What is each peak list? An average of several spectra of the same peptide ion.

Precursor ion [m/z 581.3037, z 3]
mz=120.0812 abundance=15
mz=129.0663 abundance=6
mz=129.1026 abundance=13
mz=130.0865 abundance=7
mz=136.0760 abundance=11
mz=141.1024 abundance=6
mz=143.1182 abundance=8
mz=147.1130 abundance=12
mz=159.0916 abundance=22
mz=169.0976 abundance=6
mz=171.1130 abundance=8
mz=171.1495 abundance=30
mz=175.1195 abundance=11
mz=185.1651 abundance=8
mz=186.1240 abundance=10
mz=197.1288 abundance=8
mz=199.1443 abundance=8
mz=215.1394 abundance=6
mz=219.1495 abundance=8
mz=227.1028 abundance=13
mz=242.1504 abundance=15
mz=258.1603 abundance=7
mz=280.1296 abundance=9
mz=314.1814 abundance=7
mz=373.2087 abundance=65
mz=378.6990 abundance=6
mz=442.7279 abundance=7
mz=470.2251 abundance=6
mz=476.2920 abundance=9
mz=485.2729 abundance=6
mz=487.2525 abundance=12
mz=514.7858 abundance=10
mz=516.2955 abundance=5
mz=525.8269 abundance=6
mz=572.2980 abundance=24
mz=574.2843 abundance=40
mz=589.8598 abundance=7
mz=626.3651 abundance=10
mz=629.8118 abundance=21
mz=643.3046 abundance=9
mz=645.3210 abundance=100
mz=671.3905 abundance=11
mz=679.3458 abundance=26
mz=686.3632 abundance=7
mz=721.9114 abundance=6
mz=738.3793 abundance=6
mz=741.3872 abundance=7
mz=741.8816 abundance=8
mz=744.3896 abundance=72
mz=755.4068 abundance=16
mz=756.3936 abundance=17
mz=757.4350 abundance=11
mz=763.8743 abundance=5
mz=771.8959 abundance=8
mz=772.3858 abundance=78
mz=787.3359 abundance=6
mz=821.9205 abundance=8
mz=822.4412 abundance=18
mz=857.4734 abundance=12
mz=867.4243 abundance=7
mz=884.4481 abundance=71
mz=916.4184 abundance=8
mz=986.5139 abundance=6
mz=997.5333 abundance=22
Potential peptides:
- GAIQK[Carboxymethyl]AEEIVASNPEK (99%)
Modifications: carboxymethylation on K5 | Elemental formula: C74H124N20O28 | Calculated monoisotopic mass: 1740.8894 Da | Explained intensity: 40% | From protein: Cysteine synthase A (cysK, P0ABK5) | Position in protein: 122-137 | Species: Escherichia coli
Matched peaks:
  129.0663 b2
  129.1026 y1-18
  130.0865 y1-17
  147.1130 y1
  242.1504 b3
  373.2087 y3
  378.6990 b7^2
  470.2251 y4-17
  487.2525 y4
  574.2843 y5
  645.3210 y6
  738.3793 b7-18
  741.8816 y13-18^2
  744.3896 y7
  756.3936 b7
  857.4734 y8
  867.4243 b8-18
  986.5139 y9

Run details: Source organism: Escherichia coli. Method used for fragmentation: HCD.